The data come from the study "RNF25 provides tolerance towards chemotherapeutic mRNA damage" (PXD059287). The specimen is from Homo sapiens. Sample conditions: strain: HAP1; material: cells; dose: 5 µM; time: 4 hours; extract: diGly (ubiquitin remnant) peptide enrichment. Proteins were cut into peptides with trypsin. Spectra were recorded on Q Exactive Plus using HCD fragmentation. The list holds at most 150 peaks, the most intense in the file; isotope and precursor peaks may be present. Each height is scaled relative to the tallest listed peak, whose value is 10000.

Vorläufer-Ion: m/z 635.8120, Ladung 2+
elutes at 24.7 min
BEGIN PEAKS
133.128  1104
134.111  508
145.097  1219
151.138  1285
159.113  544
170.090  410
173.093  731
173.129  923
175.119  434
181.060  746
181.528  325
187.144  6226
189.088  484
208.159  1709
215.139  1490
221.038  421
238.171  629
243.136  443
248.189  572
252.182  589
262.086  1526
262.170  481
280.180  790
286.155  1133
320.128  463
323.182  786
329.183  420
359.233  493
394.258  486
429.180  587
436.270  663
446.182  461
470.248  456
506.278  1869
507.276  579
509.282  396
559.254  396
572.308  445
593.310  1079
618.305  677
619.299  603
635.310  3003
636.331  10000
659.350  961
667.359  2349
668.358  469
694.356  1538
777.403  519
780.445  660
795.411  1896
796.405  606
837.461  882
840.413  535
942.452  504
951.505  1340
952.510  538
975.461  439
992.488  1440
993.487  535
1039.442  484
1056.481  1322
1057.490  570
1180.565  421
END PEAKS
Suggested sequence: TLNM(+15.99)TTSPEEK(+4.03)
Estimated confidence: confident, 99%
Modified residues: oxidation on M4 and a SILAC label on K11 | Elemental formula: C51H83[2H]4N13O22S | Theoretical neutral mass: 1269.6060 Da | Error: +2.7 ppm | Intensity explained: 40% | Source protein: GMP synthase [glutamine-hydrolyzing] (GMPS, P49915) | Position in protein: 326-336 | Protein's organism: Homo sapiens | Observed mass: 1269.609 Da
Peak annotations:
151.138	y1
280.180	y2
506.278	y4
593.310	y5
694.356	y6
795.411	y7
942.452	y8
1056.481	y9
215.139	b2
329.183	b3
133.128	y1-H2O
134.111	y1-NH3
262.170	y2-H2O
777.403	y7-H2O
992.488	y9-CH4SO
1039.442	y9-NH3
559.254	b5-H2O
187.144	a2
189.088	internal-TS
262.086	internal-NM(+15.99)
993.487	y9-CH4SO+i
1057.490	y9+i